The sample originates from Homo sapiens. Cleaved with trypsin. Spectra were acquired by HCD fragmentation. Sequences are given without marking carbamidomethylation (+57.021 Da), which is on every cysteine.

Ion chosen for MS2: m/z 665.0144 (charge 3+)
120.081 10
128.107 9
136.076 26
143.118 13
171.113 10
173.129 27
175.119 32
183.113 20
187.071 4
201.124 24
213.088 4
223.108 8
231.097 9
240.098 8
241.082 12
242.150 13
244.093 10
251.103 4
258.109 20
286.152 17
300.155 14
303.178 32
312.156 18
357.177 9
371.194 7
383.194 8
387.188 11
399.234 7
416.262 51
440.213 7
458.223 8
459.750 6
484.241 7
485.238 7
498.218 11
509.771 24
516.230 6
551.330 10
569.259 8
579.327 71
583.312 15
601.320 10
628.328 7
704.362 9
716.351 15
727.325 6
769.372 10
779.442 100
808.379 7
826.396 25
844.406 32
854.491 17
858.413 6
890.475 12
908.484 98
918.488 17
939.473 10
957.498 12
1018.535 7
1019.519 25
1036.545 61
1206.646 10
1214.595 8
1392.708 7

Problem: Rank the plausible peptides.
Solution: VTETGLDAGLQELSYLQR (98%)

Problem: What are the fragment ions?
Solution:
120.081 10 unknown
128.107 9 unknown
136.076 26 Y immonium
143.118 13 internal GL-CO
171.113 10 internal GL
173.129 27 a2
175.119 32 y1
183.113 20 b2-H2O
187.071 4 internal DA
201.124 24 b2
213.088 4 internal TE-H2O
223.108 8 internal SY-CO
231.097 9 internal TE
240.098 8 internal QE-H2O
241.082 12 unknown
242.150 13 internal LQ
244.093 10 internal DAG
251.103 4 internal SY
258.109 20 internal QE
286.152 17 y2-NH3
300.155 14 internal LDA
303.178 32 y2
312.156 18 b3-H2O
357.177 9 internal GLDA
371.194 7 internal LQE
383.194 8 unknown
387.188 11 internal TGLD
399.234 7 y3-NH3
416.262 51 y3
440.213 7 unknown
458.223 8 internal QELS
459.750 6 unknown
484.241 7 unknown
485.238 7 unknown
498.218 11 unknown
509.771 24 y8-H2O^2+
516.230 6 unknown
551.330 10 unknown
569.259 8 unknown
579.327 71 y4
583.312 15 b6-H2O
601.320 10 b6
628.328 7 unknown
704.362 9 unknown
716.351 15 b7
727.325 6 unknown
769.372 10 b8-H2O
779.442 100 y6
808.379 7 unknown
826.396 25 b9-H2O
844.406 32 b9
854.491 17 unknown
858.413 6 unknown
890.475 12 y7-H2O
908.484 98 y7
918.488 17 unknown
939.473 10 b10-H2O
957.498 12 b10
1018.535 7 y8-H2O
1019.519 25 y8-NH3
1036.545 61 y8
1206.646 10 y10
1214.595 8 b12
1392.708 7 y12

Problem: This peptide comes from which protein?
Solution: F-box/LRR-repeat protein 12 (FBXL12, Q9NXK8), residues 189 to 206.